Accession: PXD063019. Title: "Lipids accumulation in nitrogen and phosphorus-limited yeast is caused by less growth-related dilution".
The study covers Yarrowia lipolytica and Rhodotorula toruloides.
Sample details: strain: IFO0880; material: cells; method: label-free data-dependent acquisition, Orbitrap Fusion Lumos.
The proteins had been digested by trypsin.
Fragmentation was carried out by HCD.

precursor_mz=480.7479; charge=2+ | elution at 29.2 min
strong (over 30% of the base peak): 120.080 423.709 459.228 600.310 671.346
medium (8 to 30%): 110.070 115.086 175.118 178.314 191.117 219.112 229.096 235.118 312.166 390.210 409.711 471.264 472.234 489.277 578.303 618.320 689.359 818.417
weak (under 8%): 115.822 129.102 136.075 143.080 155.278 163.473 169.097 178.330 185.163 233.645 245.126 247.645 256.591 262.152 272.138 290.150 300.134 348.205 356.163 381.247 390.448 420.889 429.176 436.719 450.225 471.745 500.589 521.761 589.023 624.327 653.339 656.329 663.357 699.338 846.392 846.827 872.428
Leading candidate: AAFAE[Dehydrated]VQSR (prob. 85%)
PTMs: dehydration on E5
Elemental formula: C42H65N13O13
Share of listed intensity explained: 45%
Cleavages seen: 7 of 8
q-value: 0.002
Order taken from the database: none
Explained peaks: 115.086 is a2 | 120.080 is imm. F | 143.080 is b2 | 175.118 is y1 | 191.117 is int. AF-CO | 219.112 is int. AF | 245.126 is y2-NH3 | 262.152 is y2 | 272.138 is b3-H2O | 290.150 is b3 | 390.210 is y3 | 409.711 is y7²⁺ | 436.719 is y8-NH3²⁺ | 471.264 is y4-H2O | 471.745 is precursor-H2O²⁺ | 472.234 is precursor-NH3²⁺ | 489.277 is y4 | 600.310 is y5 | 653.339 is y6-H2O | 671.346 is y6 | 699.338 is b7 | 818.417 is y7 | 872.428 is y8-NH3